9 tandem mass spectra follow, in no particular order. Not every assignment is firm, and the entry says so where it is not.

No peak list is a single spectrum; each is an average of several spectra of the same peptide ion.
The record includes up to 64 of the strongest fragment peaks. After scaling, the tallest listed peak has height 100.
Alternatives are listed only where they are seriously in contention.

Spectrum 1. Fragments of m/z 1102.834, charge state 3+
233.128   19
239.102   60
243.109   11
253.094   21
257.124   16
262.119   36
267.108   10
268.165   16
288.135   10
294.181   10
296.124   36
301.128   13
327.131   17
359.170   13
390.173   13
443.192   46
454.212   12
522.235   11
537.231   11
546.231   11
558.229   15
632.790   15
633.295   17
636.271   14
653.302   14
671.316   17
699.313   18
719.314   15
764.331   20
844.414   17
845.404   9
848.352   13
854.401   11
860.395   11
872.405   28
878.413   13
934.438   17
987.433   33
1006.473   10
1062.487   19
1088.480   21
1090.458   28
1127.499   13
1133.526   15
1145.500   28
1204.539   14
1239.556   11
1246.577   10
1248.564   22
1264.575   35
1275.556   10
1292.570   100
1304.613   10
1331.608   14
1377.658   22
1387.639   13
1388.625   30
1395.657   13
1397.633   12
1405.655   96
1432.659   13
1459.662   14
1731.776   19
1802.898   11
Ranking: {"LGWSQYHDTGFIPNN[+0.9840]GPTHENQLGAGAFGGY": "medium, 80%", "LGWSQYHDTGFIPN[+0.9840]NGPTHENQLGAGAFGGY": "very low, 10%"}
Identified fragments (best match):
239.102: y2
243.109: int NQ
253.094: int HD
257.124: int GAGA
262.119: int FGG
267.108: int HE
296.124: y3
301.128: int YH
327.131: int PNN[+0.9840]
443.192: y4
699.313: y8
844.414: a7
845.404: a7 M+1
854.401: b7-18
872.405: b7
987.433: b8
1062.487: b19^2
1088.480: b9
1127.499: b10-18
1145.500: b10
1264.575: a11
1292.570: b11
1377.658: a12
1387.639: b12-18
1388.625: b12-17
1405.655: b12
1432.659: b27^2
1731.776: b15

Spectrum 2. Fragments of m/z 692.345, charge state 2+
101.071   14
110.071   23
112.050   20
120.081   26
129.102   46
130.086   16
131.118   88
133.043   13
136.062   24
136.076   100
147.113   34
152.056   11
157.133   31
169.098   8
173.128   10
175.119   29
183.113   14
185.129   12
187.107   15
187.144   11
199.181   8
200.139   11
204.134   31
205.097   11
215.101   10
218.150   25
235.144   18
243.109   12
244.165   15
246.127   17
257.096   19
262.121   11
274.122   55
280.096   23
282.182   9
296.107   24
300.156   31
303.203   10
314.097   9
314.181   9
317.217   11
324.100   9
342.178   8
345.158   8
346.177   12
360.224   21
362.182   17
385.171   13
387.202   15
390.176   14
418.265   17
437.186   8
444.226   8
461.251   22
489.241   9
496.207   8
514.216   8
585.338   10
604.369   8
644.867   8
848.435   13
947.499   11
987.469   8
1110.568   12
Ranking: {"LC[+57.0215]YVEDSVTVAK": "high, 99%"}
Identified fragments:
129.102: y1-18
130.086: y1-17
133.043: imm(C(cam))
136.076: imm(Y)
147.113: y1
200.139: y2-18
218.150: y2
246.127: a2
274.122: b2
317.217: y3
418.265: y4
437.186: b3
604.369: y6
848.435: y8
947.499: y9
1110.568: y10

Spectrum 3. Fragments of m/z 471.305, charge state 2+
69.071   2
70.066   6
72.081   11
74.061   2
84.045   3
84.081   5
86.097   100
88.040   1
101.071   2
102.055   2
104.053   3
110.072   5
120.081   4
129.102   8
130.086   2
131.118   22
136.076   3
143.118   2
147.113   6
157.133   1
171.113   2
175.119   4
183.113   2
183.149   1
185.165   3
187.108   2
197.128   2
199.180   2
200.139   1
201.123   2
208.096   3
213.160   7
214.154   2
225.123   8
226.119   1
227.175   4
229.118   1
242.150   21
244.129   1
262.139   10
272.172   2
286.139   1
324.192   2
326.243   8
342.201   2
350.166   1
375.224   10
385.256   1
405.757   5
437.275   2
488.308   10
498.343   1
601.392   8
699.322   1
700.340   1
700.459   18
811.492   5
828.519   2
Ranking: {"LINLIIDK": "high, 99%"}
Identified fragments:
84.081: imm(K-17)
86.097: imm(L/I)
88.040: imm(D)
129.102: y1-18
130.086: y1-17
147.113: y1
199.180: a2
201.123: int ID-28
227.175: b2
229.118: int ID
244.129: y2-18
262.139: y2
324.192: b3-17
342.201: int IID
375.224: y3
405.757: y7-18^2
437.275: b4-17
488.308: y4
601.392: y5
811.492: y7-17
828.519: y7

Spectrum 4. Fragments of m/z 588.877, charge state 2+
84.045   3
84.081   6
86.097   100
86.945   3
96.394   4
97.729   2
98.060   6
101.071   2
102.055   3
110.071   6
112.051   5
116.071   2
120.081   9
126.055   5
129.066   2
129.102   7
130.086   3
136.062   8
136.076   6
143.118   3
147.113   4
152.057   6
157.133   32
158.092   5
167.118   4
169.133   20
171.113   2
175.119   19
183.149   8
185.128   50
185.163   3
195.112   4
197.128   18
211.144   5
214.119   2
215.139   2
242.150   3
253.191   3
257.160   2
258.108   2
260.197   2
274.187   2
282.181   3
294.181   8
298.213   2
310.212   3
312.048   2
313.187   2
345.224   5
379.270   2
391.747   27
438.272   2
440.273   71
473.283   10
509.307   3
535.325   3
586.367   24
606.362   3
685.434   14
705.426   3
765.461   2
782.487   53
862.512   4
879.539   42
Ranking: {"LALPPVIQAVR": "high, 99%"}
Identified fragments:
84.045: imm(Q-17)
86.097: imm(L/I)
101.071: imm(Q)
143.118: int AV-28
157.133: a2
158.092: y1-17
167.118: b2-18
169.133: int PV-28
171.113: int AV
175.119: y1
183.149: int LP-28
185.128: b2
195.112: int PP
197.128: int PV
211.144: int LP
242.150: int IQ
257.160: y2-17
274.187: y2
282.181: int ALP
294.181: int PPV
298.213: b3
310.212: int PVI
313.187: int IQA
345.224: y3
391.747: y7^2
438.272: int PVIQ
440.273: y8^2
473.283: y4
509.307: int PVIQA
535.325: int PPVIQ
586.367: y5
606.362: int PPVIQA
685.434: y6
765.461: y7-17
782.487: y7
862.512: y8-17
879.539: y8

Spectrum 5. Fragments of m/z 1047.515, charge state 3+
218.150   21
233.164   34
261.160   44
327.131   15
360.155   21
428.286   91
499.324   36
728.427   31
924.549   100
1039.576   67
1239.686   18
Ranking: {"LFIN[+0.9840]GEYTAAAENETFETVDPVTQAPLAK": "medium, 75%", "LFINGEYTAAAEN[+0.9840]ETFETVDPVTQAPLAK": "very low, 10%"}
Identified fragments (best match):
218.150: y2
233.164: a2
261.160: b2
428.286: y4
499.324: y5
728.427: y7
924.549: y9
1039.576: y10
1239.686: y12

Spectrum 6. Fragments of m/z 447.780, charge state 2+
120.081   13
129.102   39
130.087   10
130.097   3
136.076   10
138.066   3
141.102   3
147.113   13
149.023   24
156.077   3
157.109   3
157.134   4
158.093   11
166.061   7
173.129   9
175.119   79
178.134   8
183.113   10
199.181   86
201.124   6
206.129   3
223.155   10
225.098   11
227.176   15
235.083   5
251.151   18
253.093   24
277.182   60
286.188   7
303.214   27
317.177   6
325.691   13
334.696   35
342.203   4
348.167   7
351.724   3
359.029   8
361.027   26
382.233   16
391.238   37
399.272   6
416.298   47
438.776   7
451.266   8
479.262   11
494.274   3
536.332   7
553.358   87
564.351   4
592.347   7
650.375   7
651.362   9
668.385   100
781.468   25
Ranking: {"LLDHLKR": "high, 99%"}
Identified fragments:
157.109: y1-18
158.093: y1-17
175.119: y1
199.181: a2
223.155: int HL-28
225.098: int DH-28
227.176: b2
251.151: int HL
253.093: int DH
277.182: y4^2
286.188: y2-17
303.214: y2
325.691: y5-18^2
334.696: y5^2
342.203: b3
382.233: y6-18^2
391.238: y6^2
399.272: y3-17
416.298: y3
438.776: precursor-18^2
451.266: a4
479.262: b4
494.274: int DHLK
536.332: y4-17
553.358: y4
564.351: a5
592.347: b5
650.375: y5-18
651.362: y5-17
668.385: y5
781.468: y6

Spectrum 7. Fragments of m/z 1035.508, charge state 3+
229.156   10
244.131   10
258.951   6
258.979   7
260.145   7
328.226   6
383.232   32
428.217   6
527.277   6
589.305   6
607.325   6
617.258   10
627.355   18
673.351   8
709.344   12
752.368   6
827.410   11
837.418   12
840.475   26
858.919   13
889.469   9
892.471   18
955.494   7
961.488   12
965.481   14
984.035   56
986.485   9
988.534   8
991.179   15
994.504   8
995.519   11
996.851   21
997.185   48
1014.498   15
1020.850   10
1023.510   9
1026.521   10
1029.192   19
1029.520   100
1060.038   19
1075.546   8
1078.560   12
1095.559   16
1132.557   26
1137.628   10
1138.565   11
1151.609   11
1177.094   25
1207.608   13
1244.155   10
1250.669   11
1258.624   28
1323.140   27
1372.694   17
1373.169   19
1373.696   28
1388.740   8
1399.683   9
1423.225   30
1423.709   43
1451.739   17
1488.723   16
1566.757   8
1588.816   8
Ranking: {"KMTVEYYAPARLDDMLEIQTEITSMR": "high, 99%"}
Identified fragments:
260.145: b2
589.305: b5
607.325: y5
752.368: b6
827.410: b14^2
837.418: y7
965.481: y8
986.485: b8
1029.520: precursor-18^3
1060.038: y18^2
1078.560: y9
1095.559: y19^2
1177.094: y20^2
1207.608: y10
1258.624: y21^2
1323.140: y22^2
1372.694: y23^2
1423.225: y24^2
1423.709: y24^2 M+1
1451.739: y12
1488.723: y25^2
1566.757: y13

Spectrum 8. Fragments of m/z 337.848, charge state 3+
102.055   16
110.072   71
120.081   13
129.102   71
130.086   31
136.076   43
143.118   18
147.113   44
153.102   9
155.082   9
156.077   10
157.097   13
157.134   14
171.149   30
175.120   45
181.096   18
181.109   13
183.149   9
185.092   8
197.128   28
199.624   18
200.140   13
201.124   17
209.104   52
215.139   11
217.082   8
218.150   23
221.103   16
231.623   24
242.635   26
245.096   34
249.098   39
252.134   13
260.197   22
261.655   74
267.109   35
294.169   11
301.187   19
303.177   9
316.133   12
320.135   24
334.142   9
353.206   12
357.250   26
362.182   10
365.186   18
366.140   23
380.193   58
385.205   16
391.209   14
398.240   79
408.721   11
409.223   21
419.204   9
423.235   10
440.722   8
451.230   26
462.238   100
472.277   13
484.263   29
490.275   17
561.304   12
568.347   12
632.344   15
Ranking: {"LEHAVPM[+15.9949]AK": "high, 99%"}
Identified fragments:
102.055: imm(E)
110.072: imm(H)
129.102: y1-18
130.086: y1-17
147.113: y1
199.624: y4-64^2
200.140: y2-18
201.124: y2-17
215.139: a2
218.150: y2
231.623: y4^2
301.187: y3-64
316.133: int PM[+15.9949]A
353.206: y7-64^2
362.182: b3-18
365.186: y3
380.193: b3
385.205: y7^2
398.240: y4-64
423.235: a4
440.722: y8-18^2
451.230: b4
462.238: y4
561.304: y5
568.347: y6-64
632.344: y6

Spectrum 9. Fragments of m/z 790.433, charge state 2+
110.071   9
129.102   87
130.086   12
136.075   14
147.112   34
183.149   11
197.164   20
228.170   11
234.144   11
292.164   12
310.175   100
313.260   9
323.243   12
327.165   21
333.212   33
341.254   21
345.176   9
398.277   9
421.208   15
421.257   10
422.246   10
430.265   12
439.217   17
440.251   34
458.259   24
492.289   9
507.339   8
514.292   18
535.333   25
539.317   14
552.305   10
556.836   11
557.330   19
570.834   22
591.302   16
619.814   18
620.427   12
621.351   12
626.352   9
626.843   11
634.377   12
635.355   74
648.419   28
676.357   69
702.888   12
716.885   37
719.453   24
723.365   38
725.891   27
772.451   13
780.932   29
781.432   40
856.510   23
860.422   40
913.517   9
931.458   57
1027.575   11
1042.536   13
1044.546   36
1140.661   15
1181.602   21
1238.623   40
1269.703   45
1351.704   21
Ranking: {"KVIGHLAHGN[+0.9840]LEYK": "high, 99%"}
Identified fragments:
110.071: imm(H)
129.102: y1-18
130.086: y1-17
136.075: imm(Y)
147.112: y1
228.170: b2
292.164: y2-18
310.175: y2
313.260: a3
323.243: b3-18
341.254: b3
398.277: b4
421.208: y3-18
421.257: int IGHL
439.217: y3
507.339: a5
535.333: b5
552.305: y4
620.427: a6
626.843: b12-18^2
648.419: b6
719.453: b7
781.432: precursor-18^2
856.510: b8

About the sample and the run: Sampled organism(s): Escherichia coli. Fragmentation | HCD.